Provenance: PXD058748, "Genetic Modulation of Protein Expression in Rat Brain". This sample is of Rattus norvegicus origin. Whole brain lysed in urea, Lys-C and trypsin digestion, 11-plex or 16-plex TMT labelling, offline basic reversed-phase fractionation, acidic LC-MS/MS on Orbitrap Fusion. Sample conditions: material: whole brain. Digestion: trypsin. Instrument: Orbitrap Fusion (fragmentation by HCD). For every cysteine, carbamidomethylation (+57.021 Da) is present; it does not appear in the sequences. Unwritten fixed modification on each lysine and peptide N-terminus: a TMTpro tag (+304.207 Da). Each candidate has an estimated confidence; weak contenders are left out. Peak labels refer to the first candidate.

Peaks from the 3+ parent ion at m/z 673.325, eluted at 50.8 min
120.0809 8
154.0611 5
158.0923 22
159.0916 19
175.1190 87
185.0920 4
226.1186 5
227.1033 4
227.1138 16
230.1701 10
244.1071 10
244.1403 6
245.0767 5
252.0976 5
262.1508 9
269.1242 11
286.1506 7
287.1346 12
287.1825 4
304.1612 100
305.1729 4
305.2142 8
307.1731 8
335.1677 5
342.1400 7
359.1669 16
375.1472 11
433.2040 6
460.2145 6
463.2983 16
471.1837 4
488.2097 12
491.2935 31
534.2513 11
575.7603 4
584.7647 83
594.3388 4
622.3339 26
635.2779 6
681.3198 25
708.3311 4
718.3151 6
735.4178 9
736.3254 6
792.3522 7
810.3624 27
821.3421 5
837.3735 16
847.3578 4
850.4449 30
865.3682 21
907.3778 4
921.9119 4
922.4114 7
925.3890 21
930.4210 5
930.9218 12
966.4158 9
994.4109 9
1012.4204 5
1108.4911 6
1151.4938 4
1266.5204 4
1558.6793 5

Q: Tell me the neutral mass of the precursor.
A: First m/z − 1.00728, then × 3: 2016.953 Da.

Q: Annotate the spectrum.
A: 175.1190 -> y1 | 304.1612 -> y2 | 433.2040 -> y3 | 534.2513 -> y4 | 681.3198 -> y5 | 810.3624 -> y6 | 925.3890 -> y7 | 584.7647 -> y9^2+ | 491.2935 -> b1 | 622.3339 -> b2 | 735.4178 -> b3 | 850.4449 -> b4 | 158.0923 -> y1-NH3 | 286.1506 -> y2-H2O | 287.1346 -> y2-NH3 | 792.3522 -> y6-H2O | 907.3778 -> y7-H2O | 1151.4938 -> y9-NH3 | 575.7603 -> y9-H2O^2+ | 1266.5204 -> y10-NH3 | 463.2983 -> a1 | 594.3388 -> a2 | 244.1403 -> internal-SR | 245.0767 -> internal-DE | 359.1669 -> internal-DSR | 488.2097 -> internal-SRDE | 120.0809 -> immonium F | 159.0916 -> immonium W | 305.2142 -> tag ion

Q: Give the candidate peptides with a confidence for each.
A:
1. WMIDSRDEFTEER: confident

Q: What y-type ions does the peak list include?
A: y1, y2, y3, y4, y5, y6, y7 and y9.

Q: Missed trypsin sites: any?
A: 1 skipped, after R6.